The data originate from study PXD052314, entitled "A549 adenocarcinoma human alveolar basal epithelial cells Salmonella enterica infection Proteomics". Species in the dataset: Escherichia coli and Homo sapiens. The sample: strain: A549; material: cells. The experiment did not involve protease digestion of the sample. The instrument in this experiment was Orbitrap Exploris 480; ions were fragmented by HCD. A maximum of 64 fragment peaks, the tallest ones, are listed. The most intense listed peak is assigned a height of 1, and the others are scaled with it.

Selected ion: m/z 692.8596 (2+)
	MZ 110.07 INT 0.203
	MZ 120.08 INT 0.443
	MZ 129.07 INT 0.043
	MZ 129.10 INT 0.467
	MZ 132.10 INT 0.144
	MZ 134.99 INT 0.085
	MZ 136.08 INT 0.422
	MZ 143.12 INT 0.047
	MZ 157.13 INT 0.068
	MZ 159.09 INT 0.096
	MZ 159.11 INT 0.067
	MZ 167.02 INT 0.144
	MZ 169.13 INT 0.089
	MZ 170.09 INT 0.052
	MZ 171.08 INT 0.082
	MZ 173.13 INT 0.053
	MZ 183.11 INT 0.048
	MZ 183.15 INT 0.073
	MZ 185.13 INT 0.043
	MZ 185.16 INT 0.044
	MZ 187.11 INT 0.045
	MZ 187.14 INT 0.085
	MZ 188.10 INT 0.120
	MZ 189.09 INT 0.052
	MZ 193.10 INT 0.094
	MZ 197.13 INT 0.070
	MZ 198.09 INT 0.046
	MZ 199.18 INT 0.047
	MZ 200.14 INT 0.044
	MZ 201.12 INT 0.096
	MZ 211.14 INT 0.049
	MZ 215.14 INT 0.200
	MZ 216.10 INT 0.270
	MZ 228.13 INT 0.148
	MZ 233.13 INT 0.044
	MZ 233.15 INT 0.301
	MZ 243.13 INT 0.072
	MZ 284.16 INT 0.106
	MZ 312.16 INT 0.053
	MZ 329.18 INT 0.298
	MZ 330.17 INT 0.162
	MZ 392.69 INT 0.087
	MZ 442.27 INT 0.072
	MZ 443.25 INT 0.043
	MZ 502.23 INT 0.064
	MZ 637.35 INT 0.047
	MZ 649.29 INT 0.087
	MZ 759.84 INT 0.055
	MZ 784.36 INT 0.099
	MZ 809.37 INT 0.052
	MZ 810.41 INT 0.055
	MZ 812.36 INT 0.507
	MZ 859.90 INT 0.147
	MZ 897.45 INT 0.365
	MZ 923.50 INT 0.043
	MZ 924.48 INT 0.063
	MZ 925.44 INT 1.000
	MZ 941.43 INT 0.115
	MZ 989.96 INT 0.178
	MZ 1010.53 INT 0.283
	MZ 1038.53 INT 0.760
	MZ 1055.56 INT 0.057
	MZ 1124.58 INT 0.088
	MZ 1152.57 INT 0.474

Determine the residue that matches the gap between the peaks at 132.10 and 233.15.
The gap comes to 101.05. The residue that fits is threonine (T), residue mass 101.05.

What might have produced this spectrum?
DTERFYILNTL (prob. 99%)

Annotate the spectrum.
* 132.10 = y1+
* 233.15 = y2+
* 502.23 = b4+
* 649.29 = b5+
* 812.36 = b6+
* 925.44 = b7+
* 1038.53 = b8+
* 1152.57 = b9+
* 215.14 = y2-H2O+
* 329.18 = y3-H2O+
* 330.17 = y3-NH3+
* 442.27 = y4-H2O+
* 443.25 = y4-NH3+
* 189.09 = a2+
* 784.36 = a6+
* 897.45 = a7+
* 1010.53 = a8+
* 1124.58 = a9+
* 188.10 = NT-CO internal
* 198.09 = NT-H2O internal
* 200.14 = LN-CO internal
* 216.10 = NT internal
* 228.13 = LN internal
* 120.08 = imm. F
* 136.08 = imm. Y

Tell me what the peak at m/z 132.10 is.
The ion y1+ accounts for m/z 132.10: the last residue (L), charge 1+.

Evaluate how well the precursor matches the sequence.
Expected m/z 692.8590; deviation +0.9 ppm.